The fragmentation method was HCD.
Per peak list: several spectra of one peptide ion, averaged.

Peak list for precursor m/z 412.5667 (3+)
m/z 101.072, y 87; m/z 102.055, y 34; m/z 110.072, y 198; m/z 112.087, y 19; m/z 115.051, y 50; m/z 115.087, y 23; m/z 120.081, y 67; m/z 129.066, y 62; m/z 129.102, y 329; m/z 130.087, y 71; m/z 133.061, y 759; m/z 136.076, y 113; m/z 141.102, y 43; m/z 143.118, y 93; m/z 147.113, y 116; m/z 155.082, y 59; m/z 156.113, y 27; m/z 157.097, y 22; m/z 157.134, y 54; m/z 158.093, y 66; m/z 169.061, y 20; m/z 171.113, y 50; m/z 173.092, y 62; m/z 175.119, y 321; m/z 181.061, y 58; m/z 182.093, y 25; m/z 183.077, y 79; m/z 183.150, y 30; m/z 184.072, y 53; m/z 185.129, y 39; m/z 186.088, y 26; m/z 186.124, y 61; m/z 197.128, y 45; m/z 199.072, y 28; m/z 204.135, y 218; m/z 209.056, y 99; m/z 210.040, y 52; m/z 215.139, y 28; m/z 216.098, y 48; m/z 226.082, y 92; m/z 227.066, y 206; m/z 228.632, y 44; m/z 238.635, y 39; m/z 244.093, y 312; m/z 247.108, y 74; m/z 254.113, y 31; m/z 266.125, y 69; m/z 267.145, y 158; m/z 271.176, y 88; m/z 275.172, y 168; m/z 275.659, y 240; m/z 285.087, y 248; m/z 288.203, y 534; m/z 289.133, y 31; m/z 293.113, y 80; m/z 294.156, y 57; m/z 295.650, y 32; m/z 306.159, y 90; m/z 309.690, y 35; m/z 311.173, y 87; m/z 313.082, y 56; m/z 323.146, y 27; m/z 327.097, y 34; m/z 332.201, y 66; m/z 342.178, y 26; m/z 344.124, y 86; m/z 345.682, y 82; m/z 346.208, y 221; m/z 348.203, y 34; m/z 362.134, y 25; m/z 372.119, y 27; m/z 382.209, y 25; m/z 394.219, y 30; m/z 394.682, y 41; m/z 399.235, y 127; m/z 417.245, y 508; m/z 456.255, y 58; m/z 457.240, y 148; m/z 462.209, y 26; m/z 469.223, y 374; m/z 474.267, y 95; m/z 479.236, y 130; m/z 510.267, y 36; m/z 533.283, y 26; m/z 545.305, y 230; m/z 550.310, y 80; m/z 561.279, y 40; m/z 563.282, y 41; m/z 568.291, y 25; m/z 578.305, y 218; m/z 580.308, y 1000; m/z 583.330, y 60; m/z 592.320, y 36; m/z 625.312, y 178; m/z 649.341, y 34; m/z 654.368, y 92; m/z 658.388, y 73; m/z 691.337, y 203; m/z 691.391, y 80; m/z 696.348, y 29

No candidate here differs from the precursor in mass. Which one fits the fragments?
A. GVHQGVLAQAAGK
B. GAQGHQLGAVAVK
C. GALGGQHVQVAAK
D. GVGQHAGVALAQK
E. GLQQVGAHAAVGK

Choose A, GVHQGVLAQAAGK.

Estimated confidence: secure, 99%
Assigned peaks: 147.113 = y1, 204.135 = y2, 275.172 = y3, 346.208 = y4, 474.267 = y5, 545.305 = y6, 658.388 = y7, 157.097 = b2, 294.156 = b3, 479.236 = b5, 578.305 = b6, 691.391 = b7, 130.087 = y1-NH3, 186.124 = y2-H2O, 457.240 = y5-NH3, 462.209 = b5-NH3, 561.279 = b6-NH3, 129.102 = a2, 550.310 = a6, 323.146 = internal HQG, 342.178 = internal AQAA, 101.072 = Imm-Q, 110.072 = Imm-H